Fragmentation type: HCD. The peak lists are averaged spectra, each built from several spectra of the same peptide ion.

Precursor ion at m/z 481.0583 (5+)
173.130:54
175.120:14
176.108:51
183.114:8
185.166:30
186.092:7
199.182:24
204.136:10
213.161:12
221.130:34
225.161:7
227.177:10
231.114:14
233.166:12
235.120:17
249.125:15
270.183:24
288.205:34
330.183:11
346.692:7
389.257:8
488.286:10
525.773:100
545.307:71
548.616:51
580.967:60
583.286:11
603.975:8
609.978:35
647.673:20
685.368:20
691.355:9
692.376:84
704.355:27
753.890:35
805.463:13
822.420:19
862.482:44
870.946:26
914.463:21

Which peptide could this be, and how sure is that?
* FTVLISPHVNKDARDQYEIR, 99%

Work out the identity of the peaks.
| m/z | ion |
|---|---|
| 525.773 | y8^2+ |
| 580.967 | y14^3+ |
| 548.616 | y13^3+ |
| 753.890 | y12^2+ |
| 609.978 | y15^3+ |
| 288.205 | y2 |
| 221.130 | a2 |
| 185.166 | int VL-CO |
| 704.355 | y11^2+ |
| 870.946 | y14^2+ |
| 199.182 | int LI-CO |
| 914.463 | y15^2+ |
| 647.673 | y16^3+ |
| 685.368 | y17^3+ |
| 822.420 | y13^2+ |
| 235.120 | int PH |
| 249.125 | b2 |
| 231.114 | b2-H2O |
| 175.120 | y1 |
| 213.161 | int VL |
| 583.286 | y9^2+ |
| 330.183 | b3-H2O |
| 227.177 | int LI |
| 691.355 | int PHVNKD |

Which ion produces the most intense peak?
The peak at m/z 525.773 belongs to y8^2+, i.e. the last 8 residues (ARDQYEIR), charge 2+.

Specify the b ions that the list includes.
b2.